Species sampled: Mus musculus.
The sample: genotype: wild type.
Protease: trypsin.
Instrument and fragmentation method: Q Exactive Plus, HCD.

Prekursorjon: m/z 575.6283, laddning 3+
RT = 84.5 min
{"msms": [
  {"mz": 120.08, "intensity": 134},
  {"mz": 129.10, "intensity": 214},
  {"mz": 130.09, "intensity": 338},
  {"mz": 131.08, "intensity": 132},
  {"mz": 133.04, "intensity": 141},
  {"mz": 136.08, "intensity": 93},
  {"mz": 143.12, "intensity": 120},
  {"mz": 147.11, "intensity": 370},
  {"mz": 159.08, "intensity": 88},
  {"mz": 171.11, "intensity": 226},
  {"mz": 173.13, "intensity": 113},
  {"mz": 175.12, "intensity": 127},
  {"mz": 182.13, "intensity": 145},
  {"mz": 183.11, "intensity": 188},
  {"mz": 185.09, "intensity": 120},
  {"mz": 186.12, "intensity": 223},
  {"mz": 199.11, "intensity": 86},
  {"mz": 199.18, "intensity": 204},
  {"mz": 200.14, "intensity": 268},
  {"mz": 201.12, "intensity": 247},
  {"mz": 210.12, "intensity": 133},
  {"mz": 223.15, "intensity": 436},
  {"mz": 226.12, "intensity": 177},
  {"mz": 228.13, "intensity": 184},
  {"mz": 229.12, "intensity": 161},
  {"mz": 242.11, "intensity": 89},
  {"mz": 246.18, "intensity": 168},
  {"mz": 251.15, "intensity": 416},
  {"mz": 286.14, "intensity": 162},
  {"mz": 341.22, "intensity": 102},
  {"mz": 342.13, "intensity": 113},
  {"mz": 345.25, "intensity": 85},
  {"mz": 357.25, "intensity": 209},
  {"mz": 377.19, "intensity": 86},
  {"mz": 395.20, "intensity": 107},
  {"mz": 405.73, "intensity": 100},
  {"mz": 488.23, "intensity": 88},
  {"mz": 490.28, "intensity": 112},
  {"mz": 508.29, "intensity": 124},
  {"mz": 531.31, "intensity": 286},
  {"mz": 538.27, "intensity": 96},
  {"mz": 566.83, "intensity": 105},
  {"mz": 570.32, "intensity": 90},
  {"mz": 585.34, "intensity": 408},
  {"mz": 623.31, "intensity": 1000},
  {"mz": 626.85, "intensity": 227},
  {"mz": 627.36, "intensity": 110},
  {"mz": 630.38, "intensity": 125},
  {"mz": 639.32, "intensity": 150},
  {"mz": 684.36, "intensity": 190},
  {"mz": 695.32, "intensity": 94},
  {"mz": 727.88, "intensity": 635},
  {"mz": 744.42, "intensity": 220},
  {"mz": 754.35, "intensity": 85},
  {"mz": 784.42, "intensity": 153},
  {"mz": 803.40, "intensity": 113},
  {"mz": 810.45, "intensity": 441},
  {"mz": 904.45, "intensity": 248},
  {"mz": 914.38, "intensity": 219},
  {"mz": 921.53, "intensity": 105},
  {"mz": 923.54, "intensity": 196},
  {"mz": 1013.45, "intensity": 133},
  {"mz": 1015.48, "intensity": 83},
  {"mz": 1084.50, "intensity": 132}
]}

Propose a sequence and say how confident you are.
HIGSIDPTC(cam)NVADVVK
Confidence: very strong, 99%

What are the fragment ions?
| m/z | ion |
|---|---|
| 129.10 | y(1)-H2O |
| 130.09 | y(1)-NH3 |
| 133.04 | imm(C(cam)) |
| 147.11 | y(1) |
| 173.13 | y(3) 2+ |
| 223.15 | a(2) |
| 246.18 | y(2) |
| 251.15 | b(2) |
| 286.14 | int(VAD) |
| 345.25 | y(3) |
| 377.19 | b(4)-H2O |
| 395.20 | b(4) |
| 490.28 | b(5)-H2O |
| 508.29 | b(5) |
| 531.31 | y(5) |
| 623.31 | b(6) |
| 630.38 | y(6) |
| 744.42 | y(7) |
| 803.40 | b(8)-H2O |
| 904.45 | y(8) |
Likely interfering peptide: TTGLVGLAVC(cam)DTPHER (3+), giving y(1) 175.12, y(4) 538.27, y(5) 639.32, y(6) 754.35, y(7) 914.38, y(8) 1013.45